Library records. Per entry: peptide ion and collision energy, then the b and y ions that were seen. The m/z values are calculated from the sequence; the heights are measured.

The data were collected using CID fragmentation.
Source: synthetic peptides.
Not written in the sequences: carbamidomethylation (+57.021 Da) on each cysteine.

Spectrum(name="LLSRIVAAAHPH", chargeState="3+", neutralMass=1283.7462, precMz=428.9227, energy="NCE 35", msms=[(127.068, 1, "y2++"), (156.077, 3, "y1"), (195.598, 1, "y3++"), (227.175, 9, "b2"), (231.116, 2, "y4++"), (253.130, 9, "y2"), (266.635, 6, "y5++"), (292.200, 1, "b5++"), (302.154, 8, "y6++"), (314.207, 1, "b3"), (341.734, 8, "b6++"), (351.688, 2, "y7++"), (377.253, 3, "b7++"), (390.188, 4, "y3"), (412.771, 3, "b8++"), (448.290, 1, "b9++"), (461.226, 11, "y4"), (470.309, 3, "b4"), (486.280, 1, "y9++"), (516.819, 9, "b10++"), (529.796, 100, "y10++"), (532.263, 15, "y5"), (565.346, 2, "b11++"), (583.393, 5, "b5"), (586.338, 36, "y11++"), (603.300, 25, "y6"), (682.461, 6, "b6"), (702.368, 1, "y7"), (753.498, 3, "b7"), (815.452, 1, "y8"), (824.535, 1, "b8"), (895.572, 2, "b9")])

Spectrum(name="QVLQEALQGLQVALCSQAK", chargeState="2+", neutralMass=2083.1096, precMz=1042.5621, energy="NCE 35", msms=[(341.218, 2, "b3"), (346.208, 2, "y3"), (433.241, 12, "y4"), (469.277, 2, "b4"), (559.305, 1, "y10++"), (587.816, 1, "y11++"), (593.271, 28, "y5"), (598.320, 4, "b5"), (669.357, 8, "b6"), (706.355, 40, "y6"), (708.387, 4, "y13++"), (777.392, 67, "y7"), (782.441, 18, "b7"), (808.427, 1, "y15++"), (872.457, 6, "y16++"), (876.461, 40, "y8"), (910.499, 23, "b8"), (928.999, 11, "y17++"), (967.521, 9, "b9"), (978.533, 1, "y18++"), (1004.519, 48, "y9"), (1080.605, 19, "b10"), (1117.603, 15, "y10"), (1174.625, 100, "y11"), (1208.663, 13, "b11"), (1302.683, 43, "y12"), (1307.732, 22, "b12"), (1378.769, 14, "b13"), (1415.767, 23, "y13"), (1486.805, 15, "y14"), (1491.853, 9, "b14"), (1615.847, 8, "y15"), (1651.884, 5, "b15"), (1738.916, 1, "b16"), (1743.906, 3, "y16"), (1856.990, 1, "y17"), (1866.974, 1, "b17"), (1938.011, 1, "b18"), (1956.058, 1, "y18")])

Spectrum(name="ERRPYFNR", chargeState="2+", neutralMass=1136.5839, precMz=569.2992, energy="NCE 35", msms=[(175.119, 5, "y1"), (270.156, 1, "b4++"), (286.151, 6, "b2"), (289.162, 1, "y2"), (300.150, 1, "y4++"), (348.677, 1, "y5++"), (351.688, 1, "b5++"), (425.222, 3, "b6++"), (426.727, 8, "y6++"), (436.230, 2, "y3"), (442.252, 13, "b3"), (482.243, 26, "b7++"), (504.778, 100, "y7++"), (539.305, 45, "b4"), (599.294, 1, "y4"), (696.346, 23, "y5"), (702.368, 2, "b5"), (849.437, 1, "b6"), (852.448, 8, "y6"), (963.480, 17, "b7"), (1008.549, 1, "y7")])

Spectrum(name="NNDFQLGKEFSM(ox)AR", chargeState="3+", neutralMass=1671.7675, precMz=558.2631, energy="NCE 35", msms=[(175.119, 2, "y1"), (197.099, 1, "y3++"), (229.093, 8, "b2"), (240.615, 2, "y4++"), (246.156, 2, "y2"), (314.150, 15, "y5++"), (344.120, 5, "b3"), (378.671, 1, "y6++"), (393.191, 6, "y3"), (442.718, 4, "y7++"), (459.227, 5, "b8++"), (471.229, 38, "y8++"), (480.223, 28, "y4"), (491.188, 11, "b4"), (523.749, 7, "b9++"), (527.771, 17, "y9++"), (591.800, 9, "y10++"), (597.283, 5, "b10++"), (619.247, 2, "b5"), (627.292, 13, "y5"), (640.799, 2, "b11++"), (665.335, 50, "y11++"), (714.317, 6, "b12++"), (722.848, 100, "y12++"), (732.331, 7, "b6"), (749.835, 2, "b13++"), (756.334, 11, "y6"), (779.870, 17, "y13++"), (789.353, 2, "b7"), (884.429, 1, "y7"), (917.448, 1, "b8"), (941.451, 1, "y8"), (1046.490, 2, "b9"), (1054.535, 1, "y9"), (1193.559, 1, "b10")])

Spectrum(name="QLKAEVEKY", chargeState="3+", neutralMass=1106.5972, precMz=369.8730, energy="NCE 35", msms=[(182.081, 16, "y1"), (185.626, 1, "b3++"), (220.113, 1, "y3++"), (221.145, 1, "b4++"), (242.150, 1, "b2"), (269.647, 14, "y4++"), (310.176, 8, "y2"), (334.169, 1, "y5++"), (335.200, 2, "b6++"), (370.245, 1, "b3"), (399.721, 1, "b7++"), (433.735, 9, "y7++"), (439.219, 32, "y3"), (441.282, 1, "b4"), (463.769, 100, "b8++"), (490.277, 5, "y8++"), (538.287, 20, "y4"), (570.325, 1, "b5"), (667.330, 1, "y5"), (669.393, 1, "b6"), (738.367, 1, "y6"), (798.436, 1, "b7")])

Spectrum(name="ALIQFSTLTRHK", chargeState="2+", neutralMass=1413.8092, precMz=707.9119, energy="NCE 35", msms=[(284.172, 11, "y2"), (298.213, 11, "b3"), (378.230, 1, "y6++"), (426.271, 8, "b4"), (440.273, 19, "y3"), (495.280, 7, "y8++"), (541.320, 60, "y4"), (566.330, 3, "b10++"), (573.340, 14, "b5"), (615.851, 72, "y10++"), (634.859, 34, "b11++"), (654.405, 25, "y5"), (660.372, 5, "b6"), (672.393, 14, "y11++"), (755.452, 38, "y6"), (761.419, 3, "b7"), (842.484, 100, "y7"), (874.503, 4, "b8"), (975.551, 4, "b9"), (989.553, 98, "y8"), (1117.611, 39, "y9"), (1131.652, 57, "b10"), (1230.695, 7, "y10"), (1268.711, 25, "b11")])

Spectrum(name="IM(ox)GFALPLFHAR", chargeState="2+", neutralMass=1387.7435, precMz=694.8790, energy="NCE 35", msms=[(246.156, 5, "y2"), (261.127, 11, "b2"), (318.148, 6, "b3"), (383.215, 6, "y3"), (427.256, 3, "y7++"), (465.217, 9, "b4"), (530.283, 57, "y4"), (536.254, 11, "b5"), (536.309, 11, "y9++"), (564.819, 10, "y10++"), (572.305, 6, "b10++"), (638.337, 31, "y11++"), (643.367, 12, "y5"), (649.338, 73, "b6"), (740.420, 100, "y6"), (746.391, 6, "b7"), (853.504, 24, "y7"), (859.475, 11, "b8"), (924.541, 27, "y8"), (1006.543, 6, "b9"), (1071.610, 3, "y9"), (1128.631, 30, "y10"), (1143.602, 5, "b10"), (1214.639, 6, "b11"), (1275.667, 1, "y11")])